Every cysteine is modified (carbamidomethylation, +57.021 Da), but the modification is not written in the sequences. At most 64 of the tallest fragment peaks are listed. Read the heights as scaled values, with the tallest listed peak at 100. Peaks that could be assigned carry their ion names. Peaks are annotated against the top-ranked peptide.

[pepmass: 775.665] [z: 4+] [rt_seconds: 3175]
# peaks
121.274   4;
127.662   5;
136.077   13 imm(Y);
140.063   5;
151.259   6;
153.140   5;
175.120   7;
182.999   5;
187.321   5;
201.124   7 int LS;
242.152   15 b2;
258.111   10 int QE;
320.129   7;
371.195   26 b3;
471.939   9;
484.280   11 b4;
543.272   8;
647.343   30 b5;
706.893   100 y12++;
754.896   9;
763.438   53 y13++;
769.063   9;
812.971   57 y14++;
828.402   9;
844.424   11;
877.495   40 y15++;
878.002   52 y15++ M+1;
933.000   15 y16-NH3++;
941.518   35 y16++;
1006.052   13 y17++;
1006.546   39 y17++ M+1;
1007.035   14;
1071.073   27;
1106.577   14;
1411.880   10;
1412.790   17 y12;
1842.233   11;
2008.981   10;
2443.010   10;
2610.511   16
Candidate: LQEIYLQAEEQEVLPEELSNRLEVVK as its M+1 isotope (75%); alternatively LQEIYLQAEEQ(+0.98)EVLPEELSNRLEVVK (10%)
Deamidation and a 13C precursor both add about 1 Da.
Organism: Homo sapiens | Observed mass: 3098.631 Da (M+1 peak)

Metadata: In terms of species, the sample is from Homo sapiens. Proteolysis: trypsin. Peptides were fragmented with HCD.